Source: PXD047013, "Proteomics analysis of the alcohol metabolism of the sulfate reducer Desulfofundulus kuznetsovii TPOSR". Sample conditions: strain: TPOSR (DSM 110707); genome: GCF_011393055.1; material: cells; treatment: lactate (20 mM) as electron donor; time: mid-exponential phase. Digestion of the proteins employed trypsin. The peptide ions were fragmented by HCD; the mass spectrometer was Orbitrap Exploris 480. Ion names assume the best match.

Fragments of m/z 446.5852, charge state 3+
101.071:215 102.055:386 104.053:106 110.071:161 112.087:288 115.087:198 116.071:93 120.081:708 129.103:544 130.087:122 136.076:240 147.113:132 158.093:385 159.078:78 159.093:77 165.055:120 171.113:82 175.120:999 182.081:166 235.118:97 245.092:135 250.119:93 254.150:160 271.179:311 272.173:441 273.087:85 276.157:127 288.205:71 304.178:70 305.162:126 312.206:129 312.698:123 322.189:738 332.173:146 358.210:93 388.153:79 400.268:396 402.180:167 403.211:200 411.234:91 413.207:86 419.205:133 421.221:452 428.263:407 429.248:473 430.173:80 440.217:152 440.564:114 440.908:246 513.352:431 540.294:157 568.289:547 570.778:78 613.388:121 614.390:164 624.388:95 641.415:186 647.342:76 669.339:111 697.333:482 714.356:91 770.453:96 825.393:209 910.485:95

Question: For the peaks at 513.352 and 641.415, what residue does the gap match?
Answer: The distance between the peaks is 128.063, which fits the residue mass of glutamine (Q), 128.059.

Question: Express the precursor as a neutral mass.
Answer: Computed: 1336.734 Da. Method: (m/z − 1.00728) × 3.

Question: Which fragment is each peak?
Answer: 175.120 = y1 | 272.173 = y2 | 400.268 = y3 | 513.352 = y4 | 641.415 = y5 | 770.453 = y6 | 421.221 = b3 | 568.289 = b4 | 697.333 = b5 | 825.393 = b6 | 158.093 = y1-17 | 624.388 = y5-17 | 312.698 = y5-17^2+ | 403.211 = b3-18 | 540.294 = a4 | 669.339 = a5 | 440.908 = precursor-17^3+ | 101.071 = Imm-Q | 102.055 = Imm-E | 112.087 = Imm-R-17 | 120.081 = Imm-F | 136.076 = Imm-Y

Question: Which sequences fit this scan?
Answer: RTYFEQLKPR (prob. 0.99)